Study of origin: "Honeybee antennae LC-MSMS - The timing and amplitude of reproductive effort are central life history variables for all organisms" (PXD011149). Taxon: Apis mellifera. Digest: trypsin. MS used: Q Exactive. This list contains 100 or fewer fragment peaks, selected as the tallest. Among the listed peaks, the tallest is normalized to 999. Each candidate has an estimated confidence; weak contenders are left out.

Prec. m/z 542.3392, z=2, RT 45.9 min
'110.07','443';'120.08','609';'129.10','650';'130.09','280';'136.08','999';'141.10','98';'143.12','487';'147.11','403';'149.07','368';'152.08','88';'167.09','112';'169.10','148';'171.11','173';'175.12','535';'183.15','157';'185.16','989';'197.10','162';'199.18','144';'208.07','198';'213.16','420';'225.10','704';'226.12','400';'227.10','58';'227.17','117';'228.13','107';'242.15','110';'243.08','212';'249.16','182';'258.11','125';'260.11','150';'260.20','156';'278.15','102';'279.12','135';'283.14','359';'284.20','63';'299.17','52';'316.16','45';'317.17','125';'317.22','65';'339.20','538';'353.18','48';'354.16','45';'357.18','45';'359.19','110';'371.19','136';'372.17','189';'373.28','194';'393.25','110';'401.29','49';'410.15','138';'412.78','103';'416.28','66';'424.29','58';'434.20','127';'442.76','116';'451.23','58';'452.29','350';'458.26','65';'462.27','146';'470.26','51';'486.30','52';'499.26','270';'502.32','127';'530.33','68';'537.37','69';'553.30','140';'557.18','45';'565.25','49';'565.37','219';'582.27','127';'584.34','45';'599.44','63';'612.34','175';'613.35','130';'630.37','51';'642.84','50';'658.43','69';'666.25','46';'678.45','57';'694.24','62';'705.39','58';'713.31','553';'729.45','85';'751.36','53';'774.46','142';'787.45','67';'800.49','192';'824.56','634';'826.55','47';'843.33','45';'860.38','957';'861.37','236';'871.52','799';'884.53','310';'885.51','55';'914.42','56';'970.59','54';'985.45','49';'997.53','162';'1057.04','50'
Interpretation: IVAAVQEILK (fairly confident, 90%)
Mass error: -5.6 ppm; Intensity explained: 23%; Bonds covered: 8 of 9; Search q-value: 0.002
Ions assigned: y1-18 129.10; y1-17 130.09; y1 147.11; a2 185.16; b2 213.16; y2 260.20; b3 284.20; y3 373.28; y4 502.32; y5-17 613.35; y6 729.45; y7 800.49; y8 871.52; y9 970.59
Probably co-isolated: SHFMMFER (2+), giving y1 175.12; b2 225.10; b3 372.17; y3 451.23; y4 582.27; y5 713.31; y6 860.38